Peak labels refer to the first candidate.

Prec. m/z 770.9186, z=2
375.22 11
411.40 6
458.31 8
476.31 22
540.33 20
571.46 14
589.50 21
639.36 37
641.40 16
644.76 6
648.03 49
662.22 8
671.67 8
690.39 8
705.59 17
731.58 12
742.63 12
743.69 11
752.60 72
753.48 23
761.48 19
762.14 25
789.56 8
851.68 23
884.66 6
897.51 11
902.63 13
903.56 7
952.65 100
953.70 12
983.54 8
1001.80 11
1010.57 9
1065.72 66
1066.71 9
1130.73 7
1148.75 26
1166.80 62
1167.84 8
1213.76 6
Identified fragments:
375.22 b3
411.40 y3
458.31 b4-H2O
476.31 b4
540.33 y4
571.46 b5-H2O
589.50 b5
639.36 y5
648.03 y11++
690.39 b6
705.59 y12++
752.60 y6
753.48 y6 iso1
762.14 p-H2O++
789.56 b7
851.68 y7
884.66 b8-H2O
902.63 b8
903.56 b8 iso1
952.65 y8
953.70 y8 iso1
983.54 b9-H2O
1001.80 b9
1065.72 y9
1066.71 y9 iso1
1130.73 b10
1148.75 y10-H2O
1166.80 y10
1167.84 y10 iso1
1213.76 b11-H2O
Match: MDKTITVLVETYK
Match probability: 0.99
Next best: none found
PTMs: none
Calculated monoisotopic mass: 1539.8218 Da
Mass error: +0.5 ppm
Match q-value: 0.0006
From protein: Small ribosomal subunit protein uS17 (rpsQ, A6QJ83)
Taxon: Staphylococcus aureus
Order not shown by the fragments: T11-K13

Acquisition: The specimen is from Staphylococcus aureus subsp. aureus str. Newman. Sample details: strain: Newman; material: cells; medium: chemically defined medium without methionine; treatment: methionine addition after methionine deprivation; dose: 10 mM methionine. Digested with trypsin. Fragment m/z values are accurate only to about 0.5.